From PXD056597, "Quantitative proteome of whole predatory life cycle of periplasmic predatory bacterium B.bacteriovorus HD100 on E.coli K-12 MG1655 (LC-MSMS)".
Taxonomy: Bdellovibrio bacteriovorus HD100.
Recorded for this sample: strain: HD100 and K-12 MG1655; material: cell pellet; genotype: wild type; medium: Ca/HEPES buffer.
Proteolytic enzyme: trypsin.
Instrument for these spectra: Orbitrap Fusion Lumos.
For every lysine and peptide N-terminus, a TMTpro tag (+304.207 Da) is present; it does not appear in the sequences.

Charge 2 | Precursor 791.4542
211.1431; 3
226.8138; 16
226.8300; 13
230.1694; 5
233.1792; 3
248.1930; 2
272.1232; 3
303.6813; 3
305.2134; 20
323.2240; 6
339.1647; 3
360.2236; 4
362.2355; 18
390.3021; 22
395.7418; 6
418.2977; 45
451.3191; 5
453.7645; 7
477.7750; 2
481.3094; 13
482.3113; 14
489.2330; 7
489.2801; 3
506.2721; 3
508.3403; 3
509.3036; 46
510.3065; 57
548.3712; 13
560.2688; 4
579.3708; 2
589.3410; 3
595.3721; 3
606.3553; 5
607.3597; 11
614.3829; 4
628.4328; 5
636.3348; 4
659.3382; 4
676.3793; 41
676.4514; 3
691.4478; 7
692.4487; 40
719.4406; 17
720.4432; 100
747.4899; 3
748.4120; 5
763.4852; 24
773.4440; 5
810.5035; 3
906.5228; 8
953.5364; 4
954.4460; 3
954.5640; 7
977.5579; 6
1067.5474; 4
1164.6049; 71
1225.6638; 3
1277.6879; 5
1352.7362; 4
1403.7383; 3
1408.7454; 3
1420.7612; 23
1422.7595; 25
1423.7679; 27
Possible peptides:
1) LPLYDAVTMVR | 0.99
Modified residues: only the fixed ones | Molecular formula: C66[13C]7H121N15[15N]2O19S | Calculated mass: 1580.8921 Da | Mass error: +1.1 ppm | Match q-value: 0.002 | Precursor neutral mass: 1580.894 Da | Residues whose order the peaks leave open: Y4-D5, T8-R11
Peak labels: 506.2721 = y4 | 676.3793 = y6 +AV | 1067.5474 = y9 +LYD | 1164.6049 = y10 +P | 418.2977 = b1 +L | 628.4328 = b3 +PL | 906.5228 = b5 +YD | 977.5579 = b6 +A | 390.3021 = a1 | 489.2330 = PLYD internal | 560.2688 = PLYDA internal | 659.3382 = PLYDAV internal | 305.2134 = whole tag